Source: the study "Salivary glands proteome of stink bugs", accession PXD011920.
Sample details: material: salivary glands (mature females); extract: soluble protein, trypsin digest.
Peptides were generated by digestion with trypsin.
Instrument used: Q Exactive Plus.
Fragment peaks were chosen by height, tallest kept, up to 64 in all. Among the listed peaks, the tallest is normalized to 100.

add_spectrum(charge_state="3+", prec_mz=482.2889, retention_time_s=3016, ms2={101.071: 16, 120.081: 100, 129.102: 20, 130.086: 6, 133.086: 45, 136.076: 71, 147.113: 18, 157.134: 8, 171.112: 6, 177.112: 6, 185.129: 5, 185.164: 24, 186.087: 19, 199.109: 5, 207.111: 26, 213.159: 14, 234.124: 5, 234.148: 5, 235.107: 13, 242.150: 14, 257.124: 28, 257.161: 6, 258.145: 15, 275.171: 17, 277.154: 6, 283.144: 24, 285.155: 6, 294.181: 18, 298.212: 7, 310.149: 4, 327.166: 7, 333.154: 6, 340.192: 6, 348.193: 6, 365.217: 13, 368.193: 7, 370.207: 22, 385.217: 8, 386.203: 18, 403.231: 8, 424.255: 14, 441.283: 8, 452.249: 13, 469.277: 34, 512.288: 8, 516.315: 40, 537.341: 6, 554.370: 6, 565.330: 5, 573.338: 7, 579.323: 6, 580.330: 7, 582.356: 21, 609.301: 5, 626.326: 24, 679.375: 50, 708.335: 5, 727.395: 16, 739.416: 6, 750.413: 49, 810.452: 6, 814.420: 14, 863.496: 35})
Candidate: LVGQAIIAYLQQK, confident
Mods: none
Monoisotopic mass: 1443.8449 Da
Precursor error: -0.1 ppm
Matched intensity: 63%
Measured neutral mass: 1443.845 Da
Order taken from the database: L1-V2, G3-A5
Explained peaks:
imm(Q): 101.071
y1-H2O: 129.102
y1-NH3: 130.086
imm(Y): 136.076
y1: 147.113
internal AI-CO: 157.134
internal AI: 185.129
a2: 185.164
internal GQ: 186.087
internal AY-CO: 207.111
b2: 213.159
internal AY: 235.107
internal LQ: 242.150
internal QQ: 257.124
y2-H2O: 257.161
y2-NH3: 258.145
y2: 275.171
internal YL: 277.154
internal VGQ: 285.155
internal AII: 298.212
y5 2+: 340.192
internal IAY: 348.193
internal LQQ: 370.207
y3-H2O: 385.217
y3-NH3: 386.203
y3: 403.231
a5: 441.283
b5-NH3: 452.249
b5: 469.277
y4: 516.315
b6-NH3: 565.330
b6: 582.356
y5: 679.375
y6: 750.413
y7: 863.496